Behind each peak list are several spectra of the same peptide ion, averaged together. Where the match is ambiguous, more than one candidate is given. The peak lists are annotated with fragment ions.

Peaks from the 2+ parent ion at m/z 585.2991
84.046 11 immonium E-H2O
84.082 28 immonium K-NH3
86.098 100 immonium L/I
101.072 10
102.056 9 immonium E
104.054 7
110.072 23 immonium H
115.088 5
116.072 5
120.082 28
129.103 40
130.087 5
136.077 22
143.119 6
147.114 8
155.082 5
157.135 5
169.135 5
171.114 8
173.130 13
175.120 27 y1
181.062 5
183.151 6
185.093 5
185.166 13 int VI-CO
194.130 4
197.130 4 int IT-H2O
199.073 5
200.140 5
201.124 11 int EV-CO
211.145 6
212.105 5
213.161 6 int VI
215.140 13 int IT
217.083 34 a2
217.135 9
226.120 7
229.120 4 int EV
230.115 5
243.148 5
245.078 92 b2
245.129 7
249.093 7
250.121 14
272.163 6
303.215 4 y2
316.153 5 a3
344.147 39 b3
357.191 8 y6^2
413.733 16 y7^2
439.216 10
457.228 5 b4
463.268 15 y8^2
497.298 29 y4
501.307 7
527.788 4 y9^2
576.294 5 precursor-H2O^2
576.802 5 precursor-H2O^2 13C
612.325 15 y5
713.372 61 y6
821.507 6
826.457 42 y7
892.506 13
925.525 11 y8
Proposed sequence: DEVITDGHKR
ID confidence: 99%
Other candidates: n/a
Modified residues: none
Backbone bonds with an ion: 8 of 9
Source protein: Bifunctional aldehyde-alcohol dehydrogenase AdhE (adhE, P0A9Q7)
Stretches of unproven order: G7-H8

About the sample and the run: Source organism: Escherichia coli. The fragmentation method was HCD.